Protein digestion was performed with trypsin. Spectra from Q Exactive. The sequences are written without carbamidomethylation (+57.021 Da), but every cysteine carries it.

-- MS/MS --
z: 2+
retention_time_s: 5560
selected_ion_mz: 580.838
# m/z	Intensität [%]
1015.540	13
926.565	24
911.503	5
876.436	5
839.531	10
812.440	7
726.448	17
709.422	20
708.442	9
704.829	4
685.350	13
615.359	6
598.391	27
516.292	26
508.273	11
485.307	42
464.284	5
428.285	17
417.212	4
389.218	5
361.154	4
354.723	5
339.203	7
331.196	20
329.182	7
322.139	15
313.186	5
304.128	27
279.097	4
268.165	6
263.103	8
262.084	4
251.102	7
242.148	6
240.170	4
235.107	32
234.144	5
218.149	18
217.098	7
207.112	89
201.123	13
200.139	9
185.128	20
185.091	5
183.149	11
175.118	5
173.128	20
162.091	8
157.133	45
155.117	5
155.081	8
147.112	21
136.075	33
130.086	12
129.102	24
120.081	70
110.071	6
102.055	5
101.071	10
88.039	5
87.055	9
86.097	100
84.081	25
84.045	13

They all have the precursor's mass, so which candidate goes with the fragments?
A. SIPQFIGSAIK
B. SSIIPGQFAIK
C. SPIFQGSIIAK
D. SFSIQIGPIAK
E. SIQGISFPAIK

D, which is SFSIQIGPIAK.

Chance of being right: 0.99
Explained peaks:
86.097 imm L/I
207.112 a(2)
120.081 imm F
157.133 internal IA-CO
485.307 y(5)
235.107 b(2)
598.391 y(6)
304.128 b(3)-H2O
84.081 imm K-NH3
926.565 y(9)
129.102 y(1)-H2O
147.112 y(1)
185.128 internal IA
709.422 y(7)-NH3
218.149 y(2)
428.285 y(4)
726.448 y(7)
322.139 b(3)
84.045 imm Q-NH3
201.123 y(2)-NH3
130.086 y(1)-NH3
839.531 y(8)
101.071 imm Q
200.139 y(2)-H2O
155.081 internal GP
329.182 internal SIQ
339.203 internal GPIA
217.098 b(2)-H2O
242.148 internal IQ
268.165 internal IGP
417.212 b(4)-H2O